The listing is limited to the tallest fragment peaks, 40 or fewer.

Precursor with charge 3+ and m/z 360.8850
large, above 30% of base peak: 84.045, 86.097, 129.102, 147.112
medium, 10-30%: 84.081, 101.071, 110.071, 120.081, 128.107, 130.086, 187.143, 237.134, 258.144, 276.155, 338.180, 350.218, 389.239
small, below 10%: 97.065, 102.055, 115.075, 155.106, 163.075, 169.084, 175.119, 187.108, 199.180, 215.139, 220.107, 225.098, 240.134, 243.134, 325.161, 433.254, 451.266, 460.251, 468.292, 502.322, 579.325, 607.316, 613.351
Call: VHLTQLLEK
Probability: 0.99
Mods: none | Elemental formula: C49H85N13O14 | Monoisotopic mass: 1079.6339 Da | Matched intensity: 77% | Backbone bonds with an ion: 7 of 8 | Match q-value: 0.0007 | Neutral mass: 1079.633 Da | Order not shown by the fragments: V1-H2
Fragment matches:
  86.097 Imm-L/I
  147.112 y(1)
  84.045 Imm-E-H2O
  129.102 y(1)-H2O
  84.081 Imm-K-NH3
  237.134 b(2)
  130.086 y(1)-NH3
  389.239 y(3)
  258.144 y(2)-H2O
  350.218 b(3)
  276.155 y(2)
  187.143 int LT-CO
  110.071 Imm-H
  101.071 Imm-Q
  502.322 y(4)
  433.254 b(4)-H2O
  215.139 int LT
  451.266 b(4)
  579.325 b(5)
  102.055 Imm-E
  243.134 int LE
  613.351 y(5)-NH3

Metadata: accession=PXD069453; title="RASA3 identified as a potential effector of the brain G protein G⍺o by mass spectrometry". Source organism: Mus musculus. Sample conditions: material: whole brain lysate immunoprecipitate; treatment: anti-Gαo IP, GDP; dose: 100 µM nucleotide; extract: gel plug in-gel tryptic digest. The digesting enzyme was trypsin. The fragmentation method was HCD, and the measurements were made on Q Exactive Plus.